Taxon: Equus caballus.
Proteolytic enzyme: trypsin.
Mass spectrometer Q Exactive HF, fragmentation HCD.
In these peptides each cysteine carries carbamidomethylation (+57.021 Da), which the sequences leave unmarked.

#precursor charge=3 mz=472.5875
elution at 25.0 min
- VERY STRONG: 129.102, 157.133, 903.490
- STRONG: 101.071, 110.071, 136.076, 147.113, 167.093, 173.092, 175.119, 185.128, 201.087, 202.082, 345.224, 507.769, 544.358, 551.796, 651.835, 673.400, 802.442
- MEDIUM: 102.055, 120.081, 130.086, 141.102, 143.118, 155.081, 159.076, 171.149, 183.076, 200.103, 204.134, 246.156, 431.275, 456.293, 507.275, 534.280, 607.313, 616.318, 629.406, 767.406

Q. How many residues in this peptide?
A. It has 12 residues.

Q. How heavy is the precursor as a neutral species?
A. Result 1414.741 Da; calc: (m/z − 1.00728) × 3.

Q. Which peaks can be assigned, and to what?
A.
| m/z | ion |
|---|---|
| 147.113 | y1 |
| 431.275 | y3 |
| 544.358 | y4 |
| 673.400 | y5 |
| 802.442 | y6 |
| 903.490 | y7 |
| 551.796 | y9++ |
| 616.318 | y10++ |
| 651.835 | y11++ |
| 185.128 | b2 |
| 129.102 | y1-H2O |
| 130.086 | y1-NH3 |
| 507.275 | y8-H2O++ |
| 507.769 | y8-NH3++ |
| 607.313 | y10-H2O++ |
| 157.133 | a2 |
| 173.092 | int. AE-CO |
| 183.076 | int. AE-H2O |
| 200.103 | int. AQ |
| 201.087 | int. AE |
| 101.071 | imm Q |
| 102.055 | imm E |

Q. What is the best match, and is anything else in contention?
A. LAEAQTEELRQK (firm)

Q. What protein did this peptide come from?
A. Diablo IAP-binding mitochondrial protein (DIABLO, F7D7B2), residues 239 to 250.

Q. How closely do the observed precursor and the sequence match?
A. Referenced to the computed m/z of 472.5878, the error is -0.7 ppm.